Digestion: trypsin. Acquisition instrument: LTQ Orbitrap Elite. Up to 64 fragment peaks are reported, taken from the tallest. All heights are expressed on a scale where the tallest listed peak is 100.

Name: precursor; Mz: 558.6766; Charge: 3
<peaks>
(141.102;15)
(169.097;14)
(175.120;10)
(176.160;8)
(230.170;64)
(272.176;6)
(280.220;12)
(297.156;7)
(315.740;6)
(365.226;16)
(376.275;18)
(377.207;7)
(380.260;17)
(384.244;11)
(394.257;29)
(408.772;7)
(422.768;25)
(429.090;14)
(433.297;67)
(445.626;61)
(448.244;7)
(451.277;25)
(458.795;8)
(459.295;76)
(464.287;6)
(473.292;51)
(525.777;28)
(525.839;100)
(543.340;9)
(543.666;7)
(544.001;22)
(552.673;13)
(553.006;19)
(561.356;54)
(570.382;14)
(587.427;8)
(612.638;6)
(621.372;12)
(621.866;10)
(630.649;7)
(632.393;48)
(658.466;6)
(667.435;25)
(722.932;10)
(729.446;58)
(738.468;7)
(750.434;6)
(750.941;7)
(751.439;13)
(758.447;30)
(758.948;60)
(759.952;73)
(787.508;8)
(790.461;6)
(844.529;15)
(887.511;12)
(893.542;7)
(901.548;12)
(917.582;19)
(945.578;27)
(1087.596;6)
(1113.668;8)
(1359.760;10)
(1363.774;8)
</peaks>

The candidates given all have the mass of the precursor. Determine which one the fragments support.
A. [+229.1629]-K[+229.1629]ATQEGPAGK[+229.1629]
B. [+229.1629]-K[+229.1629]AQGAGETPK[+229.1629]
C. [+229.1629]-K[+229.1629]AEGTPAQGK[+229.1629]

C fits best.

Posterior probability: 99%
Annotated peaks: 376.28 y1, 433.30 y2, 561.36 y3, 632.39 y4, 729.45 y5, 365.23 y5(2+), 887.51 y7, 1087.60 y9, 587.43 b1, 658.47 b2, 787.51 b3, 394.26 b3(2+), 844.53 b4, 422.77 b4(2+), 945.58 b5, 473.29 b5(2+), 1113.67 b7, 621.37 b8(2+), 464.29 b5-H2O(2+), 917.58 a5, 552.67 precursor-H2O(3+), 553.01 precursor-NH3(3+), 297.16 internal PAQ, 230.17 tag ion